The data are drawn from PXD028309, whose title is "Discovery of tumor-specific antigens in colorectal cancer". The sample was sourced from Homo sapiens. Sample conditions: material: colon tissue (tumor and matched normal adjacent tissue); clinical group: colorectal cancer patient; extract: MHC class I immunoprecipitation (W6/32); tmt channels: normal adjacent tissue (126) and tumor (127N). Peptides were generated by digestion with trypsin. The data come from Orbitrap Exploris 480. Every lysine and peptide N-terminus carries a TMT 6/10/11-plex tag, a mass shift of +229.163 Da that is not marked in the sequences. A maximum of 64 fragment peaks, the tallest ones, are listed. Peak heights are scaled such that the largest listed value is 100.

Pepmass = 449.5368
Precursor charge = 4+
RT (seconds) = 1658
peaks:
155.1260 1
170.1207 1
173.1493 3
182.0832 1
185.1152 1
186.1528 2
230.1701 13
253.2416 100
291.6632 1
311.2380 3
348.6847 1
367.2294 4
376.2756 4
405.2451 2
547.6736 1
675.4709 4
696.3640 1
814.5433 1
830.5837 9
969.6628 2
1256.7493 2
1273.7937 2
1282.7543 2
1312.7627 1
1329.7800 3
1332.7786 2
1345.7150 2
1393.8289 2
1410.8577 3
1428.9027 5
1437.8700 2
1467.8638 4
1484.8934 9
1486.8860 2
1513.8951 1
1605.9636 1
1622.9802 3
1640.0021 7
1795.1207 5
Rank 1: HTNNLRPKK (confidence 85%) or something unlisted (confidence 15%)
Elemental formula: C71[13C]12H142N21[15N]3O19; Calculated monoisotopic mass: 1794.1197 Da; Organism: Homo sapiens; Peptide ends: one end was not made by the enzyme; Residues the ladder does not order: T2-N3, L5-R6, P7-K8
Identified fragments: 230.1701 cleaved tag | 291.6632 b3++ | 348.6847 b4++ | 367.2294 b1+ | 376.2756 y1+ | 696.3640 b4+ | 830.5837 y3+ | 969.6628 y4-NH3+ | 1428.9027 y8+ | 1795.1207 prec+